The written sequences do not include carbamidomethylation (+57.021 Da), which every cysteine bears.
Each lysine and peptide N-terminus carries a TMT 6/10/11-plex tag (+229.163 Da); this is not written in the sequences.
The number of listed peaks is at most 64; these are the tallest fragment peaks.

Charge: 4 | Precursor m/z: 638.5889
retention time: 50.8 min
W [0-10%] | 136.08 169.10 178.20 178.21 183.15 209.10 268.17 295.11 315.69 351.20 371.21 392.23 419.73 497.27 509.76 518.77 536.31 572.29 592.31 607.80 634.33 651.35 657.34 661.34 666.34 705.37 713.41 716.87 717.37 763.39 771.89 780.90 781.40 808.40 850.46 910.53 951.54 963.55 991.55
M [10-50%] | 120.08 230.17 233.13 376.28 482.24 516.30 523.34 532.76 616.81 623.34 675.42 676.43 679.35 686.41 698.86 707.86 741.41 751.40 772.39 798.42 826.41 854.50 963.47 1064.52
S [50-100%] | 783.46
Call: STSSSFHTPAVTQHAPYFK
ID confidence: firm
Runners-up: -
Modified residues: only the fixed ones; Precursor error: -0.3 ppm; Cleavages seen: 14 of 18; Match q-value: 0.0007
Marked peaks: 376.28: y(1)+ +K, 523.34: y(2)+ +F, 686.41: y(3)+ +Y, 783.46: y(4)+ +P, 392.23: y(4)++, 854.50: y(5)+ +A, 991.55: y(6)+ +H, 592.31: b(4)+, 679.35: b(5)+ +S, 826.41: b(6)+ +F, 963.47: b(7)+ +H, 482.24: b(7)++, 1064.52: b(8)+ +T, 532.76: b(8)++, 616.81: b(10)++ +PA, 666.34: b(11)++ +V, 716.87: b(12)++ +T, 780.90: b(13)++ +Q, 661.34: b(5)-H2O+, 808.40: b(6)-H2O+, 572.29: b(9)-H2O++, 607.80: b(10)-H2O++, 657.34: b(11)-H2O++, 707.86: b(12)-H2O++, 771.89: b(13)-H2O++, 651.35: a(5)+, 798.42: a(6)+, 634.33: precursor-NH3++++, 169.10: PA internal, 209.10: HA internal, 268.17: PAV internal, 497.27: PAVTQ internal, 120.08: Imm-F, 136.08: Imm-Y, 230.17: intact tag, 717.37: b(12)++ 13C, 772.39: b(13)-H2O++ 13C, 781.40: b(13)++ 13C

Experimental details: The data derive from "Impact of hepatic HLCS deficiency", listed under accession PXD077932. Species of origin: Mus musculus. Conditions of this sample: run type: fraction series; material: liver; genotype: Hlcs floxed; time: 24 h fasted; tmt mix: eGFP-injected control and iCre-injected Hlcs liver knockout; fraction: 7. The digesting enzyme was trypsin. Acquired on Orbitrap Fusion Lumos with HCD.